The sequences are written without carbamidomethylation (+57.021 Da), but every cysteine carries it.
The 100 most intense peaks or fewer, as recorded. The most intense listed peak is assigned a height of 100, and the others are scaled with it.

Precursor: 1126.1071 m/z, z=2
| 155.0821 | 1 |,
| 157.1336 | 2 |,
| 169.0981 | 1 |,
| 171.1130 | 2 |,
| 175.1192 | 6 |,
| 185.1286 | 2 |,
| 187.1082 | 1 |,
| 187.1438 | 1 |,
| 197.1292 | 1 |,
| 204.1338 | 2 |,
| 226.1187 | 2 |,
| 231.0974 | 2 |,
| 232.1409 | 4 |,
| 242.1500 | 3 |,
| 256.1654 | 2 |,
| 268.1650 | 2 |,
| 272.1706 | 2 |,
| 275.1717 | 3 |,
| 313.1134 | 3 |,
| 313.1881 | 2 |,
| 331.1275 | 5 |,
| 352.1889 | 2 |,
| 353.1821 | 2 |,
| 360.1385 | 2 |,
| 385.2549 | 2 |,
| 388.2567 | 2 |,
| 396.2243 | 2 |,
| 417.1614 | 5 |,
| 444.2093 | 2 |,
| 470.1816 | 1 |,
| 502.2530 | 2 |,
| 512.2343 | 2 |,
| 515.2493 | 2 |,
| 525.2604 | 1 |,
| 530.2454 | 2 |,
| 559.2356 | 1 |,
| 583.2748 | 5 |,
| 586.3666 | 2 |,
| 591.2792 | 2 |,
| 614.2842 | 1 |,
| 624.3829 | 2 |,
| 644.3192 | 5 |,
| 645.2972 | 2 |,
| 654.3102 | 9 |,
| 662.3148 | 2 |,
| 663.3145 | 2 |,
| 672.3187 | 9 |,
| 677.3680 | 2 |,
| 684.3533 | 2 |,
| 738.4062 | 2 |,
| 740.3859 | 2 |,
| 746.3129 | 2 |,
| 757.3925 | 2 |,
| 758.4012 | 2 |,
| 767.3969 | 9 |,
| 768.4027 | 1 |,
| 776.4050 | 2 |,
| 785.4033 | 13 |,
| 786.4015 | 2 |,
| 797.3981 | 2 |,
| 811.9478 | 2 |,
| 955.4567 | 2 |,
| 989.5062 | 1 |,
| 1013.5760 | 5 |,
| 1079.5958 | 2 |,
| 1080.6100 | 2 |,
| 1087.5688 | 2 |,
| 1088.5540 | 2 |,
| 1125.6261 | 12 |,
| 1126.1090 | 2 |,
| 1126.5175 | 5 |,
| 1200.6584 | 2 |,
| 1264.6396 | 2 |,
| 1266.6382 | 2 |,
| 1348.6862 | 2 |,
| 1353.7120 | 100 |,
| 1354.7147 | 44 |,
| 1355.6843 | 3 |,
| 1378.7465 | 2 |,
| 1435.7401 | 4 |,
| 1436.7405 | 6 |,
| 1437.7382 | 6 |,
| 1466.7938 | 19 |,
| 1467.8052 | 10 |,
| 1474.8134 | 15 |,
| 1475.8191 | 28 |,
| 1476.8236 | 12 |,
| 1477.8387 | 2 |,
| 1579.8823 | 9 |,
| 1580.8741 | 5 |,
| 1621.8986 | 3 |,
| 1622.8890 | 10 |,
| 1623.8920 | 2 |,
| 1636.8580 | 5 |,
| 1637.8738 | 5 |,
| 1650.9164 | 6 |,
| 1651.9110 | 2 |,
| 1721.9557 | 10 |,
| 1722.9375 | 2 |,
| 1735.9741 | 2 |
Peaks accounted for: 157.1336 int(IA-CO), 171.1130 int(GI), 175.1192 y1, 185.1286 int(IA), 226.1187 int(PQ), 231.0974 b2, 232.1409 y2, 242.1500 int(QL), 256.1654 int(IAA), 313.1881 int(GIAA), 360.1385 b3, 417.1614 b4, 502.2530 a5, 512.2343 b5-H2O, 530.2454 b5, 583.2748 b6-H2O, 586.3666 y5, 654.3102 b7-H2O, 672.3187 b7, 767.3969 b8-H2O, 768.4027 b8-H2O isotope, 785.4033 b8, 786.4015 b8 isotope, 1013.5760 y9, 1353.7120 y12, 1354.7147 y12 isotope, 1466.7938 y13, 1467.8052 y13 isotope, 1579.8823 y14, 1580.8741 y14 isotope, 1650.9164 y15, 1651.9110 y15 isotope, 1721.9557 y16
What it could be:
1. TEEGIAALIPQDVQAEQLIGR, 90%
Formula: C97H163N27O34
Calculated mass: 2250.1856 Da
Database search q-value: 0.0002
Species: Myxococcus xanthus
Precursor neutral mass: 2250.200 Da
Order not fixed by the main ion series: T1-E2, P10-D12, V13-E16, Q17-I19

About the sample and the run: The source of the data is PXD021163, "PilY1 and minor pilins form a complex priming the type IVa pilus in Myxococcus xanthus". Organism: Myxococcus xanthus DK 1622. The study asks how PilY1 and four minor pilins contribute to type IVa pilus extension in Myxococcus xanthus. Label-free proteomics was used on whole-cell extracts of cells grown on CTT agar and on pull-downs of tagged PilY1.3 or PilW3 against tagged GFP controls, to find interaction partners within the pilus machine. Sample conditions: strain: DK1622 derivative. Peptides were produced with trypsin as the protease. Analysis was carried out on Q Exactive.